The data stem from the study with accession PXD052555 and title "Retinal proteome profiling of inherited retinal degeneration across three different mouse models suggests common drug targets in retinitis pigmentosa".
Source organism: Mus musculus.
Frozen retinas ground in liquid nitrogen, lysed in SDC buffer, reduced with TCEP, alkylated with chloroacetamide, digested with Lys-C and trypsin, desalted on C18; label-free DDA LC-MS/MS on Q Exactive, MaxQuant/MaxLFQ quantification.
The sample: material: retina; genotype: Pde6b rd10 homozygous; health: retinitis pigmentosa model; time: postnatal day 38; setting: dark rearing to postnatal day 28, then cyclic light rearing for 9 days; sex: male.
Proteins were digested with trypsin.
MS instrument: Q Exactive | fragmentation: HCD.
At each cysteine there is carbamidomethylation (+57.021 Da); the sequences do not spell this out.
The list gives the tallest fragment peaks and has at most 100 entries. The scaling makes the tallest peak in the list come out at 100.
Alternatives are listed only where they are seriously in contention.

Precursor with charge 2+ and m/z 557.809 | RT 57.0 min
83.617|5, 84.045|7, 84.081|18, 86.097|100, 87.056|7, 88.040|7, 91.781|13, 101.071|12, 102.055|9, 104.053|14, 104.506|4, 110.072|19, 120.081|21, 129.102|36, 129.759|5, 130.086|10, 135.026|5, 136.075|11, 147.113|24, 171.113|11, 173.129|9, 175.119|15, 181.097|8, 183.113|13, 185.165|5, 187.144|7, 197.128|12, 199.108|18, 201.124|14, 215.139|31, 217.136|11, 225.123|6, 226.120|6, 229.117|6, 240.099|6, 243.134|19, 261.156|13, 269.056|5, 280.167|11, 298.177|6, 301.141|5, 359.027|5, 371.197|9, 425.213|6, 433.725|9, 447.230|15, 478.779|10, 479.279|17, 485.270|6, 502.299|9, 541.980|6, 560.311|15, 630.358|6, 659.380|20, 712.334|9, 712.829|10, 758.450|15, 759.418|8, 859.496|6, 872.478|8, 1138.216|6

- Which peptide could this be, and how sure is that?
  ELIEQLQNK [0.98]

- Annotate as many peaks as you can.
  {"y1": 147.113, "y2": 261.156, "y4": 502.299, "y5": 630.358, "y7": 872.478, "b2": 243.134, "y1-H2O": 129.102, "y1-NH3": 130.086, "y6-H2O++": 371.197, "b2-H2O": 225.123, "a1": 102.055, "a2": 215.139, "imm(E-H2O)": 84.045, "imm(K-NH3)": 84.081, "imm(L/I)": 86.097, "imm(N)": 87.056, "imm(Q)": 101.071}
Probable second peptide in the scan: GVPTVVISQGR, 2+, precursor 556.83. Ions: y1 175.119, y4 447.230, y5 560.311, y6 659.380, y7 758.450, y8 859.496